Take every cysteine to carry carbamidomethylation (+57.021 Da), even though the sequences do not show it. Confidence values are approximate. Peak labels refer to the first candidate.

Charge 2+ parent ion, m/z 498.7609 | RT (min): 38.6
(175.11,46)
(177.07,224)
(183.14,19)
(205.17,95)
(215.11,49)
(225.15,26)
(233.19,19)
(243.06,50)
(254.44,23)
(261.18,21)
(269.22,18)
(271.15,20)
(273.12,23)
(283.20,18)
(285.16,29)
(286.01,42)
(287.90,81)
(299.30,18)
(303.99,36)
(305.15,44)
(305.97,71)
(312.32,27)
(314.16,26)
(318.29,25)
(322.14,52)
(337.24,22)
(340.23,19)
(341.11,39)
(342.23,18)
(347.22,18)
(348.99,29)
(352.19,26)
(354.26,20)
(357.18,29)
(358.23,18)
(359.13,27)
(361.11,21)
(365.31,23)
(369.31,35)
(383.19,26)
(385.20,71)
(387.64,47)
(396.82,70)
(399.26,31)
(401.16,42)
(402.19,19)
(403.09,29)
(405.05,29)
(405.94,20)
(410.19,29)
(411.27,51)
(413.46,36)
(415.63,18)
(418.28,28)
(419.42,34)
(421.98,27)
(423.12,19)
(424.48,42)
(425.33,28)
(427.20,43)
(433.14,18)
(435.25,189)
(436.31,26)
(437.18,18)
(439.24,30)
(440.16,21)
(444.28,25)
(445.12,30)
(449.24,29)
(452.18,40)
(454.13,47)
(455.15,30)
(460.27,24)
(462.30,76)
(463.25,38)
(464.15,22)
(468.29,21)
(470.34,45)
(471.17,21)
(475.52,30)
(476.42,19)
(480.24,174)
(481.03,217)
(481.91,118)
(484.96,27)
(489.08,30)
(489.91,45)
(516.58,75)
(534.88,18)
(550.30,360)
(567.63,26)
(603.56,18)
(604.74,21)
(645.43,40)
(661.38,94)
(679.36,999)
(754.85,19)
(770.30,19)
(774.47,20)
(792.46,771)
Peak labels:
y1 +R 175.11
y2 +F 322.14
y3 +I 435.25
y4 +D 550.30
y5 +E 679.36
y6 +I 792.46
b2 +GF 205.17
y2-NH3 305.15
y3-NH3 418.28
y5-H2O 661.38
a2 177.07
y3 13C 436.31
Proposed peptide: GFIEDIFR
Est. probability: 0.99
Modified residues: none | Chemical formula: C47H69N11O13 | Precursor error: -0.4 ppm | Explained intensity: 48% | Backbone bonds with an ion: 6 of 7 | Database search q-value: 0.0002 | Neutral mass: 995.507 Da

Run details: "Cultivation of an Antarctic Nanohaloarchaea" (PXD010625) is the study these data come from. Conditions of this sample: run type: fraction series; organism: Candidatus Nanohaloarchaeum antarcticus with Halorubrum lacusprofundi (enrichment co-culture); material: cells (whole cell protein extract); extract: SDS-PAGE gel slice, in-gel trypsin digest; fraction: gel slice 95-175 kDa. The peptides come from proteins digested with trypsin. The instrument in this experiment was Orbitrap Fusion Lumos. Fragments were measured at unit resolution, so match them within 0.5 m/z.